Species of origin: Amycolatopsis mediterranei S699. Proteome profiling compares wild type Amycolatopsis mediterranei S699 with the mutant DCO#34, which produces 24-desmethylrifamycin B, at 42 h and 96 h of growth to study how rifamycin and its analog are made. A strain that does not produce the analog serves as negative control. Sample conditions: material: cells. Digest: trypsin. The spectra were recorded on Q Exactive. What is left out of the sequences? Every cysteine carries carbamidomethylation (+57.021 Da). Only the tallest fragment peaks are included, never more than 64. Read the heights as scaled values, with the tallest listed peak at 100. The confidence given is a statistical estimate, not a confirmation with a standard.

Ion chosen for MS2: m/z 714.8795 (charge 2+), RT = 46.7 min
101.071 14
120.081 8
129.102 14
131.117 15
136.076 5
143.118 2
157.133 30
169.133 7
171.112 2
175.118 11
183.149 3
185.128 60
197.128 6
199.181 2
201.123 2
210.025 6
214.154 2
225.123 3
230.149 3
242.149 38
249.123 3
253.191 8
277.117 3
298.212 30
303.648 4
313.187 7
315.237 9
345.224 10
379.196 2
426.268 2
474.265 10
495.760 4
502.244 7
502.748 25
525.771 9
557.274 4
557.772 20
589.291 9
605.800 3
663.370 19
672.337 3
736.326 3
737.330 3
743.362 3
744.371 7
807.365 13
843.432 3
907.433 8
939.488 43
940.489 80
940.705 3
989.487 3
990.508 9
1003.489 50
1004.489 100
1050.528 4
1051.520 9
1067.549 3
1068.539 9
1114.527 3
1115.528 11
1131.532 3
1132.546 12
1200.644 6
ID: ALIQPVAM(+15.99)DEGLR (99%)
Mods: oxidation on M8
Chemical formula: C61H105N17O20S
Theoretical neutral mass: 1427.7443 Da
Protein match: Elongation factor Tu (tuf, A0A9R0NR97)
Location: 365-377
Taxon: Amycolatopsis mediterranei
Precursor neutral mass: 1427.744 Da
Peptide ends: one end was not made by the enzyme
Residues the ladder does not order: A1-L2, P5-V6, G11-L12
Identified fragments: 175.118 -> y1, 345.224 -> y3, 474.265 -> y4, 589.291 -> y5, 736.326 -> y6, 807.365 -> y7, 1003.489 -> y9, 502.244 -> y9²⁺, 1131.532 -> y10, 185.128 -> b2, 298.212 -> b3, 426.268 -> b4, 743.362 -> y7-CH4SO, 939.488 -> y9-CH4SO, 1067.549 -> y10-CH4SO, 1114.527 -> y10-NH3, 557.274 -> y10-H2O²⁺, 157.133 -> a2, 101.071 -> Q immonium